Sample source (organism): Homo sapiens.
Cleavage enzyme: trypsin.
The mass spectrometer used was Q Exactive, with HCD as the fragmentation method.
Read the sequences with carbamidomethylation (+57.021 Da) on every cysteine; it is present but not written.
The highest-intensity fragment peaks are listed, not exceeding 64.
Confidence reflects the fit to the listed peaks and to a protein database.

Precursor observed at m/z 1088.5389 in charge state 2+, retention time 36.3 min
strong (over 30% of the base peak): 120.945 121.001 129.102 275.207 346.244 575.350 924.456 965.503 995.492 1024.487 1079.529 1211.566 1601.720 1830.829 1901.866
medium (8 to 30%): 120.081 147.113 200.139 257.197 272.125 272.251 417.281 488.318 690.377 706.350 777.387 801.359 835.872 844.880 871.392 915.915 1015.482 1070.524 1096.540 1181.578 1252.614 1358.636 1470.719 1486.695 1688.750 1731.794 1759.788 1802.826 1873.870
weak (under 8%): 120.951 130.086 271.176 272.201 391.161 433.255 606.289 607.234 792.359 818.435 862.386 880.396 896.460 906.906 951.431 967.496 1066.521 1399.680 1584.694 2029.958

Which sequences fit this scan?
{"RLYGSEAFATDFQDSAAAKK": 0.99}

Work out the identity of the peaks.
y1	147.113
y2	275.207
y3	346.244
y4	417.281
y5	488.318
y6	575.350
y7	690.377
y8	818.435
y9	965.503
y11	1181.578
y12	1252.614
y13	1399.680
y14	1470.719
b3	433.255
b6	706.350
b7	777.387
b8	924.456
b9	995.492
b10	1096.540
b11	1211.566
b11^2	606.289
b12	1358.636
b13	1486.695
b14	1601.720
b14^2	801.359
b15	1688.750
b15^2	844.880
b16	1759.788
b16^2	880.396
b17	1830.829
b17^2	915.915
b18	1901.866
b18^2	951.431
b19	2029.958
b19^2	1015.482
y1-H2O	129.102
y1-NH3	130.086
y2-H2O	257.197
b14-NH3	1584.694
b14-H2O^2	792.359
b15-H2O^2	835.872
b16-H2O^2	871.392
b17-H2O^2	906.906
a8	896.460
a9	967.496
a16	1731.794
a17	1802.826
a18	1873.870
precursor-H2O^2	1079.529
AK internal	200.139
AAK internal	271.176
DFQ internal	391.161
Imm-F	120.081

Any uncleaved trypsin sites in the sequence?
No cut occurred after R1 and K19, so the count is 2.

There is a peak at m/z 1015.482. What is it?
The m/z 1015.482 peak is b19^2, meaning the first 19 residues (RLYGSEAFATDFQDSAAAK), charge 2+.

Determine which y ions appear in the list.
y1, y2, y3, y4, y5, y6, y7, y8, y9, y11, y12, y13 and y14.